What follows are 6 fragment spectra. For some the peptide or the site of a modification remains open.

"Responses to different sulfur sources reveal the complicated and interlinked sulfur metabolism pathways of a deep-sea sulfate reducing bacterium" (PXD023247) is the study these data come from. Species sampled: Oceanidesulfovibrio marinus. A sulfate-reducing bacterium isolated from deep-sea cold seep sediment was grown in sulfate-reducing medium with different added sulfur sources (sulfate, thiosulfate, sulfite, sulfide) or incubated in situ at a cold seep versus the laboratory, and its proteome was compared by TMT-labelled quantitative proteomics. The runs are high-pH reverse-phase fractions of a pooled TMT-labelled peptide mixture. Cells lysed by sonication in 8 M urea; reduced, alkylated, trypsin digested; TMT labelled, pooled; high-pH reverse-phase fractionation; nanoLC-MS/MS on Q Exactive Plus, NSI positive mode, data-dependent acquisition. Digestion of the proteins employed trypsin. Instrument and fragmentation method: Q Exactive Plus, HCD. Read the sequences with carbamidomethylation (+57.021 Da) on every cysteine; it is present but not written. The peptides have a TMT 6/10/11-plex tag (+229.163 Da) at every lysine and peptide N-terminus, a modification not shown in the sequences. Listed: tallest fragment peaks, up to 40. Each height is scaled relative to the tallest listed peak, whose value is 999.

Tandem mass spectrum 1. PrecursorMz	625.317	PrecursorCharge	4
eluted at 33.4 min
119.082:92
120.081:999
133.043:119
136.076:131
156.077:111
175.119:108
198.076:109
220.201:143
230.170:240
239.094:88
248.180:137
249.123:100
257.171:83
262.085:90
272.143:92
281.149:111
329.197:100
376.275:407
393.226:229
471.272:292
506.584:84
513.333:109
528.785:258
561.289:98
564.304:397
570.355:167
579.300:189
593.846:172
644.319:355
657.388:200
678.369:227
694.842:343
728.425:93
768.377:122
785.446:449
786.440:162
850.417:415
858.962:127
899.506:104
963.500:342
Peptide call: M[Oxidation]TTVN[Deamidated]GLFTCADGVGASGHK (good, 95%)
Bond coverage: 15 of 19
What each peak is: {"120.08": "F immonium", "133.04": "C(cam) immonium", "230.17": "intact tag", "249.12": "internal FT", "257.17": "y(2)^2+", "262.09": "internal TC", "329.20": "y(4)^2+", "376.28": "y(1)", "393.23": "y(6)^2+", "471.27": "y(8)^2+", "513.33": "y(2)", "528.79": "y(9)^2+", "561.29": "b(3)-H2O", "564.30": "y(10)^2+", "570.36": "y(3)", "579.30": "b(3)", "644.32": "y(11)^2+", "657.39": "y(4)", "678.37": "b(4)", "694.84": "y(12)^2+", "728.43": "y(5)", "768.38": "y(13)^2+", "785.45": "y(6)", "850.42": "b(6)", "899.51": "b(7)-CH4SO", "963.50": "b(7)"}

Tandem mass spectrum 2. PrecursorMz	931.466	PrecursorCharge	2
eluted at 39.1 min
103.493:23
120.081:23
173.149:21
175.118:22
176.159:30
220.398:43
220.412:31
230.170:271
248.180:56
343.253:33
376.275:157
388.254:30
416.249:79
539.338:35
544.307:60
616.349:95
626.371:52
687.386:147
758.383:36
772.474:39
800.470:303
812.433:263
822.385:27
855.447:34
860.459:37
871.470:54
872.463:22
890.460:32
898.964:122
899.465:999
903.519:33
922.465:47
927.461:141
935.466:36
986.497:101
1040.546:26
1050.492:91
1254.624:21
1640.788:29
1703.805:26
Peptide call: WQM[Oxidation]MIN[Deamidated]GESYK (tentative, 60%) or WQMM[Oxidation]IN[Deamidated]GESYK (speculative, 35%)
Positional isomers that this scan does not fully resolve.
What each peak is under the best match: {"230.17": "intact tag", "376.28": "y(1)", "388.25": "a(1)", "416.25": "b(1)", "539.34": "y(2)", "544.31": "b(2)", "626.37": "y(3)", "758.38": "b(4)-CH4SO", "812.43": "y(5)", "822.39": "b(4)", "871.47": "b(5)-CH4SO", "899.47": "precursor-CH4SO^2+", "922.47": "precursor-H2O^2+", "927.46": "y(6)", "935.47": "b(5)", "986.50": "b(6)-CH4SO", "1040.55": "y(7)", "1050.49": "b(6)", "1254.62": "y(9)-CH4SO"}

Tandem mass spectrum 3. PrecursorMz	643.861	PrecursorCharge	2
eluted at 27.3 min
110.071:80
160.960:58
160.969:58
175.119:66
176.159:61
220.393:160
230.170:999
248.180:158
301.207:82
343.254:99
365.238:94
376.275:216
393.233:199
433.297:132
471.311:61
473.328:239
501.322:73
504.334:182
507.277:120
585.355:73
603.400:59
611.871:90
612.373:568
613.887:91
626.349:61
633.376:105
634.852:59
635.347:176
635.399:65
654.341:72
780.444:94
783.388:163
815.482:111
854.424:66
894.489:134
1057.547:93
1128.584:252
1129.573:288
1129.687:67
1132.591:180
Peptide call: YNFEAGK (firm, 99%)
Bond coverage: 6 of 6
Specificity: one end was not made by the enzyme
What each peak is: {"230.17": "intact tag", "365.24": "a(1)", "376.28": "y(1)", "393.23": "b(1)", "433.30": "y(2)", "504.33": "y(3)", "507.28": "b(2)", "626.35": "a(3)", "633.38": "y(4)", "634.85": "precursor-H2O^2+", "635.35": "precursor-NH3^2+", "654.34": "b(3)", "780.44": "y(5)", "783.39": "b(4)", "854.42": "b(5)", "894.49": "y(6)"}

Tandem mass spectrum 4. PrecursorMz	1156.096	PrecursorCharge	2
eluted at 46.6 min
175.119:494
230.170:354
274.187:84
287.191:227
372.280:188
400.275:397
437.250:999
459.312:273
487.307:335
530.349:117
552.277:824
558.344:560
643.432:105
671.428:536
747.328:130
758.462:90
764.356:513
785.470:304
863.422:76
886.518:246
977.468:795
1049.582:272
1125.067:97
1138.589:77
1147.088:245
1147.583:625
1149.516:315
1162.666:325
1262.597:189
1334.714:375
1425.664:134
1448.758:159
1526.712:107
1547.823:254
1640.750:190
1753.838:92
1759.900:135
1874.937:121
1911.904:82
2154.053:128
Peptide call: GLSAINTYIGDNVPDDYVR (firm, 99%)
Bond coverage: 16 of 18
Specificity: one end was not made by the enzyme
What each peak is: {"175.12": "y(1)", "230.17": "intact tag", "274.19": "y(2)", "287.19": "b(1)", "372.28": "a(2)", "400.28": "b(2)", "437.25": "y(3)", "459.31": "a(3)", "487.31": "b(3)", "530.35": "a(4)", "552.28": "y(4)", "558.34": "b(4)", "643.43": "a(5)", "671.43": "b(5)", "747.33": "y(6)-NH3", "764.36": "y(6)", "785.47": "b(6)", "863.42": "y(7)", "886.52": "b(7)", "977.47": "y(8)", "1049.58": "b(8)", "1147.09": "precursor-H2O^2+", "1147.58": "precursor-NH3^2+", "1149.52": "y(10)", "1162.67": "b(9)", "1262.60": "y(11)", "1334.71": "b(11)", "1425.66": "y(12)", "1448.76": "b(12)", "1526.71": "y(13)", "1547.82": "b(13)", "1640.75": "y(14)", "1753.84": "y(15)", "1759.90": "b(15)", "1874.94": "b(16)", "1911.90": "y(17)"}

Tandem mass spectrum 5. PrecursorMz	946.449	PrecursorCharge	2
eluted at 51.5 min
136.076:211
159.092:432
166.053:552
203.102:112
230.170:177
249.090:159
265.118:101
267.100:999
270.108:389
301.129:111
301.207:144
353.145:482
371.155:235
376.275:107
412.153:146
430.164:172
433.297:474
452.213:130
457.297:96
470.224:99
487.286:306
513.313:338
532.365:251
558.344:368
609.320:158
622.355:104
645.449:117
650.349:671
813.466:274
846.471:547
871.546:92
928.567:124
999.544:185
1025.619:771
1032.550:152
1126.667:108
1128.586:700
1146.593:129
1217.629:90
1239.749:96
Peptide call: AWYPVWNAGSTYTM[Oxidation] (firm, 99%)
Bond coverage: 10 of 13
Specificity: one end was not made by the enzyme
What each peak is: {"136.08": "Y immonium", "159.09": "W immonium", "166.05": "y(1)", "203.10": "y(2)-CH4SO", "230.17": "intact tag", "249.09": "y(2)-H2O", "265.12": "internal TY", "267.10": "y(2)", "301.13": "internal WN", "301.21": "b(1)", "412.15": "y(3)-H2O", "430.16": "y(3)", "487.29": "b(2)", "622.36": "a(3)", "650.35": "b(3)", "846.47": "b(5)", "1032.55": "b(6)", "1128.59": "b(7)-H2O", "1146.59": "b(7)", "1217.63": "b(8)"}

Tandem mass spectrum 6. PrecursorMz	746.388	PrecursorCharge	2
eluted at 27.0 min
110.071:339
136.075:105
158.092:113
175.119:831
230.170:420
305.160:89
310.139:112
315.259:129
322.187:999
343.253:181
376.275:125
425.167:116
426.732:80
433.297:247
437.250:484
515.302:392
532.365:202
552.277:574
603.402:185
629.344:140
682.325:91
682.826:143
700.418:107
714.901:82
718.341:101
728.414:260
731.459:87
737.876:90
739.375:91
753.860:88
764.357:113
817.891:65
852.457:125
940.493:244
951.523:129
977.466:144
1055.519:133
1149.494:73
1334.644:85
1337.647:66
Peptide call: IGDNVPDDYVR (firm, 99%)
Bond coverage: 7 of 10
Specificity: one end was not made by the enzyme
What each peak is: {"136.08": "Y immonium", "158.09": "y(1)-NH3", "175.12": "y(1)", "230.17": "intact tag", "315.26": "a(1)", "343.25": "b(1)", "437.25": "y(3)", "515.30": "b(3)", "552.28": "y(4)", "629.34": "b(4)", "700.42": "a(5)", "728.41": "b(5)", "737.88": "precursor-NH3^2+", "764.36": "y(6)", "940.49": "b(7)", "977.47": "y(8)", "1055.52": "b(8)"}